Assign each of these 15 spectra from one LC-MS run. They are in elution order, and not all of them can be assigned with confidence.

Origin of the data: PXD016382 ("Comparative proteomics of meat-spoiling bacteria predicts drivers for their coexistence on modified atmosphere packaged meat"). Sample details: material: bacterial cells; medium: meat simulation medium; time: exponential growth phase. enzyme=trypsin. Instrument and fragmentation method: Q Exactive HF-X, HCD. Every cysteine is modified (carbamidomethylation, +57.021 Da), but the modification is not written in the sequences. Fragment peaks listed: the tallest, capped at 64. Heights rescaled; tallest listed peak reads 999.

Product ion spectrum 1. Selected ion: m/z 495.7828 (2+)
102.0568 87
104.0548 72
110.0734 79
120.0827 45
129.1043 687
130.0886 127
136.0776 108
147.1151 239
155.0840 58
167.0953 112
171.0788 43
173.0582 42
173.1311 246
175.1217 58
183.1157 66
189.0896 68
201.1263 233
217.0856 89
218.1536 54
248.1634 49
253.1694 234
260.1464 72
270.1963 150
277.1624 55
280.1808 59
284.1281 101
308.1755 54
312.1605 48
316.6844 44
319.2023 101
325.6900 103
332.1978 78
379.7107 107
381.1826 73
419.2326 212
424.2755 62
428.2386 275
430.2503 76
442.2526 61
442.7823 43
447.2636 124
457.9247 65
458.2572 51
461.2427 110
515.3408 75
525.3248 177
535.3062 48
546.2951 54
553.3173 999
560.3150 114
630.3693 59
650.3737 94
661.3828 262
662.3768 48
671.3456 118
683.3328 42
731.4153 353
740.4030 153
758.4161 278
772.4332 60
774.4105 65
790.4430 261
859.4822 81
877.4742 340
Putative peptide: LSETIQATK
How sure: firm
Ion assignments:
- 102.0568: immonium E
- 129.1043: y1-H2O
- 130.0886: y1-NH3
- 147.1151: y1
- 173.1311: a2
- 183.1157: b2-H2O
- 201.1263: b2
- 248.1634: y2
- 312.1605: b3-H2O
- 319.2023: y3
- 447.2636: y4
- 772.4332: y7-H2O
- 790.4430: y7
- 877.4742: y8

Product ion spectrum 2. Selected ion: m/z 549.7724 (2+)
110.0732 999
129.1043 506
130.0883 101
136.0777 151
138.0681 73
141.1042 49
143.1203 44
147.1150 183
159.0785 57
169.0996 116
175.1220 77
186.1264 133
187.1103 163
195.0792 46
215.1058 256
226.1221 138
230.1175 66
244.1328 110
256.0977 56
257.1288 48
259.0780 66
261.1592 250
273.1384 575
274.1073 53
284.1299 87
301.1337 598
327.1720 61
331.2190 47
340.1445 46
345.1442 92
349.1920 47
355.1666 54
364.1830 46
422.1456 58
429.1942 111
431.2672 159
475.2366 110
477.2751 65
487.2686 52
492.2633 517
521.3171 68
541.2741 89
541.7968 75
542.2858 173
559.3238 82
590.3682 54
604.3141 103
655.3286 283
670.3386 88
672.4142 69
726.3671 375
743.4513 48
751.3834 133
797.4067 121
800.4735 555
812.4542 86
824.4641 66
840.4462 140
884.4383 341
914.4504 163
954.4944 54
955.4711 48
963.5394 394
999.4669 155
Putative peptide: VDSAAYPGYR
How sure: firm
Ion assignments:
- 136.0777: immonium Y
- 175.1220: y1
- 187.1103: a2
- 215.1058: b2
- 230.1175: internal-SAA
- 256.0977: internal-DSA-H2O
- 274.1073: internal-DSA
- 284.1299: b3-H2O
- 345.1442: internal-DSAA
- 355.1666: b4-H2O
- 475.2366: y4-NH3
- 492.2633: y4
- 655.3286: y5
- 726.3671: y6
- 797.4067: y7
- 884.4383: y8
- 999.4669: y9

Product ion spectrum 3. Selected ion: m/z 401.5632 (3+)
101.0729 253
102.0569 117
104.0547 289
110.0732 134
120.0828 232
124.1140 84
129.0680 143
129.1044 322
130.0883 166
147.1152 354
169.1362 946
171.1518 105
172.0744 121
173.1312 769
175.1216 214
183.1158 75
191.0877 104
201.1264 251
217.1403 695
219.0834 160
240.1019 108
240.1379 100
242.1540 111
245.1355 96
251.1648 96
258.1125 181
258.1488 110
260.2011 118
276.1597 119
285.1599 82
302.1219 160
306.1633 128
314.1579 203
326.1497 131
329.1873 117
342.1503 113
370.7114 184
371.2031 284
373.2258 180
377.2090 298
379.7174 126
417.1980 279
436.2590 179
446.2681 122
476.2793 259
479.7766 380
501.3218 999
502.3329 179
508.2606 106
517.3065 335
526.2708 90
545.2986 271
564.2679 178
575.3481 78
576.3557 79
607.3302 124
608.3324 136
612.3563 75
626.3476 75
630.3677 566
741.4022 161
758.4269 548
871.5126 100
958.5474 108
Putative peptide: IMSLQEPTRK
How sure: firm
Ion assignments:
- 101.0729: immonium Q
- 102.0569: immonium E
- 104.0547: immonium M
- 129.1044: y1-H2O
- 130.0883: y1-NH3
- 147.1152: y1
- 173.1312: internal-SL-CO
- 183.1158: internal-SL-H2O
- 191.0877: internal-MS-CO
- 201.1264: internal-SL
- 217.1403: a2
- 219.0834: internal-MS
- 240.1019: internal-QE-H2O
- 242.1540: internal-LQ
- 245.1355: b2
- 251.1648: y4++
- 258.1125: internal-QE
- 314.1579: b3-H2O
- 329.1873: internal-SLQ
- 370.7114: y6-H2O++
- 371.2031: y6-NH3++
- 379.7174: y6++
- 436.2590: y7++
- 479.7766: y8++
- 501.3218: y4
- 545.2986: y9++
- 612.3563: y5-H2O
- 630.3677: y5
- 741.4022: y6-NH3
- 758.4269: y6
- 871.5126: y7
- 958.5474: y8
Another precursor seems to contribute: TSHISVVVTEK [z=3] - y2 276.1597, b3 326.1497, y3 377.2090, y4 476.2793, b5 526.2708, y5 575.3481

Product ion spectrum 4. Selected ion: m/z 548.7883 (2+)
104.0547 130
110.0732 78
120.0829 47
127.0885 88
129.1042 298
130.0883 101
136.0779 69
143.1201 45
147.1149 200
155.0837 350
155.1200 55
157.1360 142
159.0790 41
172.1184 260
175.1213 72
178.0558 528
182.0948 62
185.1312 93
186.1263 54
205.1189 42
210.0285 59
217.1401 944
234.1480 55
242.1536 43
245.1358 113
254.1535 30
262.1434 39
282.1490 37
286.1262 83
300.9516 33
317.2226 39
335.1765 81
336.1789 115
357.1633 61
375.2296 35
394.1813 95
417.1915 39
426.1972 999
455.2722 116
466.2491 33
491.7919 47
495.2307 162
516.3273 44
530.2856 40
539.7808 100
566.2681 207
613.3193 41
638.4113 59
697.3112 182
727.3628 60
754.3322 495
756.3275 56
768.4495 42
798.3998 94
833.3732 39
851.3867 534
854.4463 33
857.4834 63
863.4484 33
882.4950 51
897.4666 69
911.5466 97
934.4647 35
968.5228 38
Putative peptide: QAVANFYQR
How sure: good
Ion assignments:
- 120.0829: immonium F
- 136.0779: immonium Y
- 175.1213: y1
- 182.0948: b2-H2O
- 282.1490: b3-NH3
- 466.2491: y3
- 539.7808: precursor-H2O++
- 613.3193: y4
- 727.3628: y5
- 798.3998: y6
- 897.4666: y7
Another precursor seems to contribute: MIPGMATCSK [z=2] - y1 147.1149, y2 234.1480, b2 245.1358, y3 394.1813, y4 495.2307, y5 566.2681, y6 697.3112, y7 754.3322, y8 851.3867

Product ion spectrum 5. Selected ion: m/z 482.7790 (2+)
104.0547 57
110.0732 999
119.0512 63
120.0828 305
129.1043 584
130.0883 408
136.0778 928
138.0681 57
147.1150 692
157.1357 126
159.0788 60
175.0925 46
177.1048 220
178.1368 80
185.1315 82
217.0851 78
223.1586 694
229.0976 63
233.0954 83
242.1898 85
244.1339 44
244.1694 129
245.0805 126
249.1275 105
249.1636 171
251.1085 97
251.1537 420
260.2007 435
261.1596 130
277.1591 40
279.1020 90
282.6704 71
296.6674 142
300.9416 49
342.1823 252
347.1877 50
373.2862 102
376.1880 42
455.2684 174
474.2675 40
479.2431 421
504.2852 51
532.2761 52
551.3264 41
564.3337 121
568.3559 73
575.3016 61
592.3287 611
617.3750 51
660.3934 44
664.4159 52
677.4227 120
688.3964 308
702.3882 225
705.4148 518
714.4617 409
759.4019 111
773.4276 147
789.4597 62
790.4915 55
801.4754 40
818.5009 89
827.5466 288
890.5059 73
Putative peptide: LYTITEPK
How sure: fair
Ion assignments:
- 129.1043: y1-H2O
- 130.0883: y1-NH3
- 136.0778: immonium Y
- 147.1150: y1
- 244.1694: y2
- 249.1636: a2
- 277.1591: b2
- 474.2675: y4
- 688.3964: y6
Another precursor seems to contribute: HINNLLLK [z=2] - b2 251.1537, y2 260.2007, y3 373.2862, b4 479.2431, b5 592.3287, b6 705.4148, y6 714.4617, b7 818.5009, y7 827.5466

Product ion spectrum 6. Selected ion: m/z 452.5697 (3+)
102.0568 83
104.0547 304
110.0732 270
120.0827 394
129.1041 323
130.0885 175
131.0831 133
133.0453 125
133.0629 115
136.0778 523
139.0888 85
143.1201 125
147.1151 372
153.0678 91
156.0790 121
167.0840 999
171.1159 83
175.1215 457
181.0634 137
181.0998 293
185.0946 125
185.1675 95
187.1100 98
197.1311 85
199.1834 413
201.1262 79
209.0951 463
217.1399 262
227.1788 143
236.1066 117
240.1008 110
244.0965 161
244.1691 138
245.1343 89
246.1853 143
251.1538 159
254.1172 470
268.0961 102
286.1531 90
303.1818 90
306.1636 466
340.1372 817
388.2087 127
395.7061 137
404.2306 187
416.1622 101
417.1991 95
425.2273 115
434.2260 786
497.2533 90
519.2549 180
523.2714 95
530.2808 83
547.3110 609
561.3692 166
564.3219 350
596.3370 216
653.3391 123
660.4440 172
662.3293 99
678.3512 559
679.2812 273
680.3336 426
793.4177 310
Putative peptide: HVDVLICDTAGR
How sure: good
Ion assignments:
- 110.0732: immonium H
- 133.0453: immonium C(cam)
- 175.1215: y1
- 286.1531: y3-NH3
- 303.1818: y3
- 404.2306: y4
- 519.2549: y5
- 564.3219: b5
- 678.3512: precursor++

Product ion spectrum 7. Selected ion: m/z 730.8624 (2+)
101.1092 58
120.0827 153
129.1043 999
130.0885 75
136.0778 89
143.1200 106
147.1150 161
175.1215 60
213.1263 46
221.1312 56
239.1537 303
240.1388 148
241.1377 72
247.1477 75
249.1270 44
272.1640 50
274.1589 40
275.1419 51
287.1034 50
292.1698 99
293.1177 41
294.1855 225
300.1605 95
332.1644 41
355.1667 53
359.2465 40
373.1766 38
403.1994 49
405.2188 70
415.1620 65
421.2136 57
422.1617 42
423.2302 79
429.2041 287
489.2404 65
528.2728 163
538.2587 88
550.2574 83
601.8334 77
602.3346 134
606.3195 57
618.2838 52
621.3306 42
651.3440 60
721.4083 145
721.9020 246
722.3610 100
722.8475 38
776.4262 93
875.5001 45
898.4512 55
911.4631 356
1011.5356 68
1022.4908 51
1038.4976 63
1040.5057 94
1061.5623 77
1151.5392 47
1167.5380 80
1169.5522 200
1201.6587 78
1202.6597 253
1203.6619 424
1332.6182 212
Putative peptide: KYEEPYLDEFK
How sure: firm
Ion assignments:
- 101.1092: a1
- 120.0827: immonium F
- 129.1043: y1-H2O
- 130.0885: y1-NH3
- 136.0778: immonium Y
- 147.1150: y1
- 274.1589: b2-H2O
- 275.1419: b2-NH3
- 292.1698: b2
- 294.1855: y2
- 403.1994: b3-H2O
- 405.2188: y3-H2O
- 421.2136: b3
- 422.1617: internal-YEE
- 423.2302: y3
- 489.2404: internal-PYLD
- 538.2587: y4
- 550.2574: b4
- 618.2838: internal-PYLDE
- 651.3440: y5
- 911.4631: y7
- 1022.4908: y8-H2O
- 1038.4976: b8
- 1040.5057: y8
- 1151.5392: y9-H2O
- 1167.5380: b9
- 1169.5522: y9
- 1332.6182: y10
Another precursor seems to contribute: DNGIDAVAVTGDVSK [z=2] - b3 287.1034, y6 606.3195, y8 776.4262, y9 875.5001, y11 1061.5623

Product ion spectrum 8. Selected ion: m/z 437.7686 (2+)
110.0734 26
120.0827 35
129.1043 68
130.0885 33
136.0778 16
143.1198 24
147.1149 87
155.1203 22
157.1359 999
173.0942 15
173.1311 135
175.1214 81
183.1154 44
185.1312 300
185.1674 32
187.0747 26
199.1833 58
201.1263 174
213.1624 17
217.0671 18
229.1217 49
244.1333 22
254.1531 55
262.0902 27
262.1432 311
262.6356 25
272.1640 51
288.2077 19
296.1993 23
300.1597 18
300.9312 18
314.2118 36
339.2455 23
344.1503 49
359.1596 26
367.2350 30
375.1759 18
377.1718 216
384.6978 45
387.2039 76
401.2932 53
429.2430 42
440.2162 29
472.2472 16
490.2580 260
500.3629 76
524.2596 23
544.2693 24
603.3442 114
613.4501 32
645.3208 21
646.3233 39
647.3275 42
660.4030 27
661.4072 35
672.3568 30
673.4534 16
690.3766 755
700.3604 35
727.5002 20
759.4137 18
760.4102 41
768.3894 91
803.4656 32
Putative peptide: M[Oxidation]NLVILR
How sure: good
Ion assignments:
- 175.1214: y1
- 262.0902: b2
- 288.2077: y2
- 375.1759: b3
- 401.2932: y3
- 500.3629: y4
- 613.4501: y5
- 727.5002: y6

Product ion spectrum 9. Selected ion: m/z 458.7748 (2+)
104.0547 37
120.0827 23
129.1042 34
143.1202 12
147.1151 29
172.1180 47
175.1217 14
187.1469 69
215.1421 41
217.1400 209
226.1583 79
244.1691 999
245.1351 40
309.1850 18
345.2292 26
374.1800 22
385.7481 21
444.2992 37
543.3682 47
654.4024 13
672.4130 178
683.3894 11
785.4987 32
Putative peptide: MIEVVGIR
How sure: firm
Ion assignments:
- 104.0547: immonium M
- 175.1217: y1
- 217.1400: a2
- 245.1351: b2
- 345.2292: y3
- 374.1800: b3
- 444.2992: y4
- 543.3682: y5
- 654.4024: y6-H2O
- 672.4130: y6
- 785.4987: y7

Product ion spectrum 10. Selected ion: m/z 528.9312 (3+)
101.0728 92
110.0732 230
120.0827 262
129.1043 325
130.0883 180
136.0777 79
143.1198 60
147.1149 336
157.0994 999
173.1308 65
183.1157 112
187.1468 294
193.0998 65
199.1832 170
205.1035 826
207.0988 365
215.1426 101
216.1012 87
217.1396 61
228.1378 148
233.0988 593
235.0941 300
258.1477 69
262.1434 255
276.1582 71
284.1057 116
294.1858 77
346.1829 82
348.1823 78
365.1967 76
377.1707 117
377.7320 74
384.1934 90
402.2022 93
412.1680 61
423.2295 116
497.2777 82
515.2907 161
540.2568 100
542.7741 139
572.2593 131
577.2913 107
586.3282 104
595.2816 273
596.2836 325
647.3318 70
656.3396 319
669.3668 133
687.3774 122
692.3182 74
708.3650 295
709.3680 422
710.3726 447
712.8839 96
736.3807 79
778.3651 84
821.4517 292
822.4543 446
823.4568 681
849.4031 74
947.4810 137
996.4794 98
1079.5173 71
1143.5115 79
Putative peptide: INTIM[Oxidation]FAHTDMFK
How sure: good
Ion assignments:
- 110.0732: immonium H
- 120.0827: immonium F
- 129.1043: y1-H2O
- 130.0883: y1-NH3
- 147.1149: y1
- 228.1378: b2
- 294.1858: y2
- 540.2568: y4
- 572.2593: y9++
- 736.3807: b6
- 778.3651: y6
- 849.4031: y7
- 996.4794: y8
- 1079.5173: y9-CH4SO
- 1143.5115: y9
Another precursor seems to contribute: KGDTIATIGGLHGVVDSIDDK [z=4] - y2 262.1434, y3 377.1707, b4 402.2022, b5 515.2907, y5 577.2913, b6 586.3282, b7 687.3774, y6 692.3182, y9 947.4810

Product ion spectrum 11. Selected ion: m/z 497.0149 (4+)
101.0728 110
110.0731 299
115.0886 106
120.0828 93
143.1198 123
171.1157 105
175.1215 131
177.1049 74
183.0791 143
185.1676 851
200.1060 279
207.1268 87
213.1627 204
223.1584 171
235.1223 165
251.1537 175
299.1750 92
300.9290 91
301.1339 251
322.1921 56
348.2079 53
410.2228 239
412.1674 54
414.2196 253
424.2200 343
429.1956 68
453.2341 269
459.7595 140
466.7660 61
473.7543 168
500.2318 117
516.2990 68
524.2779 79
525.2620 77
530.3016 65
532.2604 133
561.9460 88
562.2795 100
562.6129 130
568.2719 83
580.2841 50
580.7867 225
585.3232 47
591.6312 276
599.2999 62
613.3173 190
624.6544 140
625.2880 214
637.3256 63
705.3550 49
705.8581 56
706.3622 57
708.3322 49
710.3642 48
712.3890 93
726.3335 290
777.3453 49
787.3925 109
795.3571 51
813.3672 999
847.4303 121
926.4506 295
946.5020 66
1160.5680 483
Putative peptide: IVAQYHIPHISTGDMFR
How sure: firm
Ion assignments:
- 101.0728: immonium Q
- 110.0731: immonium H
- 120.0828: immonium F
- 143.1198: internal-VA-CO
- 171.1157: internal-VA
- 175.1215: y1
- 185.1676: a2
- 200.1060: internal-AQ
- 207.1268: internal-PH-CO
- 213.1627: b2
- 223.1584: internal-HI-CO
- 235.1223: internal-PH
- 251.1537: internal-HI
- 299.1750: internal-VAQ
- 301.1339: internal-YH
- 322.1921: y2
- 348.2079: internal-HIP
- 414.2196: internal-YHI
- 429.1956: internal-QYH
- 453.2341: y3
- 500.2318: internal-AQYH
- 525.2620: y13+++
- 530.3016: b9++
- 532.2604: y9++
- 580.7867: y10++
- 591.6312: y15+++
- 624.6544: y16+++
- 625.2880: y5
- 637.3256: y11++
- 705.8581: y12++
- 706.3622: y12++ iso1
- 712.3890: b6
- 726.3335: y6
- 787.3925: y13++
- 795.3571: y7-H2O
- 813.3672: y7
- 926.4506: y8
- 1160.5680: y10

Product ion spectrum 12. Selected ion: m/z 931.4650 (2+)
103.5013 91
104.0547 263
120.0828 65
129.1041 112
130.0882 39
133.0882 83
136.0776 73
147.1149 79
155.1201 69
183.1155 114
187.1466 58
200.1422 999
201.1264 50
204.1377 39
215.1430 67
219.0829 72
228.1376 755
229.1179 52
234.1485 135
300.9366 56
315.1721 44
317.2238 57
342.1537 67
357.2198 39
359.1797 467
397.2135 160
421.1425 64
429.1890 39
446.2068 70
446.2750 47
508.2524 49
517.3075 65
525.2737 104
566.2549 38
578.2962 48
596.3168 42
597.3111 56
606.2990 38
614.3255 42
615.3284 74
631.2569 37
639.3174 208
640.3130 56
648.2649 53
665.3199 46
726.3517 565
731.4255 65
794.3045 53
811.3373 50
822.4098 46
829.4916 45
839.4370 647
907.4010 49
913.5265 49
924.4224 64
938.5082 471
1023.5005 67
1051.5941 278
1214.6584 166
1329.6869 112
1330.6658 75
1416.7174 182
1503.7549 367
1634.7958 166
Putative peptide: NLMSSDYLVLSNQYSK
How sure: firm
Ion assignments:
- 104.0547: immonium M
- 129.1041: y1-H2O
- 130.0882: y1-NH3
- 136.0776: immonium Y
- 147.1149: y1
- 183.1155: internal-LS-H2O
- 200.1422: a2
- 201.1264: internal-LS
- 219.0829: internal-MS
- 228.1376: b2
- 234.1485: y2
- 315.1721: internal-LSN
- 342.1537: b3-NH3
- 359.1797: b3
- 397.2135: y3
- 421.1425: internal-MSSD
- 429.1890: b4-NH3
- 508.2524: y4-NH3
- 525.2737: y4
- 639.3174: y5
- 726.3517: y6
- 811.3373: b7
- 822.4098: y7-NH3
- 839.4370: y7
- 907.4010: b8-NH3
- 924.4224: b8
- 938.5082: y8
- 1023.5005: b9
- 1051.5941: y9
- 1214.6584: y10
- 1329.6869: y11
- 1416.7174: y12
- 1503.7549: y13
- 1634.7958: y14

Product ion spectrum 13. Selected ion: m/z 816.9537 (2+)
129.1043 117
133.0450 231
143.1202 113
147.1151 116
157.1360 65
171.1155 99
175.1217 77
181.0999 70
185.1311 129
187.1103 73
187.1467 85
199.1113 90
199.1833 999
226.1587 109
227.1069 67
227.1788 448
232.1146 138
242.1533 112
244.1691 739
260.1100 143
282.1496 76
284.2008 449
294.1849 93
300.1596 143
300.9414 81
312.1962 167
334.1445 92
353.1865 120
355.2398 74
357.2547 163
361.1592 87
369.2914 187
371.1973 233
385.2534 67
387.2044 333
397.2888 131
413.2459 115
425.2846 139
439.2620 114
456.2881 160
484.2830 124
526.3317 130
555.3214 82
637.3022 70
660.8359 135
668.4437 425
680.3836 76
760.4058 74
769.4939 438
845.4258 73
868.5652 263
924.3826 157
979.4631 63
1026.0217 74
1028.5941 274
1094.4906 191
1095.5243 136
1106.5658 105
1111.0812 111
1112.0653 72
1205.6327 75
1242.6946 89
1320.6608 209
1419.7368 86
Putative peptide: LPLDVHLMIVDPDR
How sure: good
Ion assignments:
- 175.1217: y1
- 387.2044: y3
- 439.2620: b4
- 760.4058: y13++
- 845.4258: y7

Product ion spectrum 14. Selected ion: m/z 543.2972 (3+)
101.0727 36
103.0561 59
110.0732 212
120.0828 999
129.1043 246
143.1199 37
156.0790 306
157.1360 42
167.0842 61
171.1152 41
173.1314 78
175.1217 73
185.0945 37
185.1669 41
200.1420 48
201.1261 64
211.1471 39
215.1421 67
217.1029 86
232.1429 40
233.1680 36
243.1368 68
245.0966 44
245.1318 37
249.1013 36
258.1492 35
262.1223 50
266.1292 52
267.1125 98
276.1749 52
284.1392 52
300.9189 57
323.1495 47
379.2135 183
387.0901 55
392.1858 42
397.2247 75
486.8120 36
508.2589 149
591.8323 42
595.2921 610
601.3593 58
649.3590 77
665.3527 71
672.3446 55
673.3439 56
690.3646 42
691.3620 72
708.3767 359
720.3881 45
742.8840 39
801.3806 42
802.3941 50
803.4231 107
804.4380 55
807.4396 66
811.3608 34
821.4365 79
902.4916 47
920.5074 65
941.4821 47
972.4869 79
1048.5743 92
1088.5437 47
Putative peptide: IKEMFATVLSEFGR
How sure: firm
Ion assignments:
- 120.0828: immonium F
- 173.1314: internal-TV-CO
- 175.1217: y1
- 201.1261: internal-TV
- 232.1429: y2
- 258.1492: internal-KE
- 379.2135: y3
- 508.2589: y4
- 595.2921: y5
- 690.3646: y6-H2O
- 691.3620: y6-NH3
- 708.3767: y6
- 720.3881: b6
- 803.4231: b7-H2O
- 807.4396: y7
- 821.4365: b7
- 902.4916: b8-H2O
- 920.5074: b8

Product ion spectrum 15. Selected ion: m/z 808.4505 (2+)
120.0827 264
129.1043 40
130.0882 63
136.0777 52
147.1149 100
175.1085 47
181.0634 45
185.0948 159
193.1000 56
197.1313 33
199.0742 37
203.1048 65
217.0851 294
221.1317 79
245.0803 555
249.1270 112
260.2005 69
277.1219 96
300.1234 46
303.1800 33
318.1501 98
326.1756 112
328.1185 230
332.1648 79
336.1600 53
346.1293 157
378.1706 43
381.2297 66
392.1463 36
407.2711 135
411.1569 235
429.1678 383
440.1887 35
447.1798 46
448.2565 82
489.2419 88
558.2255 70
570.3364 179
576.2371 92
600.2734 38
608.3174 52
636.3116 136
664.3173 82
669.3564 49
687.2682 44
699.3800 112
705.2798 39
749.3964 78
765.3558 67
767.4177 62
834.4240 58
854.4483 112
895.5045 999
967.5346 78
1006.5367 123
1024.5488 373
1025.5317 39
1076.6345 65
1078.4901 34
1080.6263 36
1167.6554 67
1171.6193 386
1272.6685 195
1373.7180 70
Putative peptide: STFLSLISGLDTPHK
How sure: good
Ion assignments:
- 120.0827: immonium F
- 129.1043: y1-H2O
- 130.0882: y1-NH3
- 147.1149: y1
- 318.1501: b3-H2O
- 336.1600: b3
- 381.2297: y3
- 767.4177: y7
- 854.4483: y8
- 967.5346: y9
- 1080.6263: y10
- 1167.6554: y11
Another precursor seems to contribute: DETTFEPVEYFIK [z=2] - b2 245.0803, y2 260.2005, b3 346.1293, y3 407.2711, b4 447.1798, y4 570.3364, y5 699.3800, y7 895.5045, y8 1024.5488, y9 1171.6193, y10 1272.6685, y11 1373.7180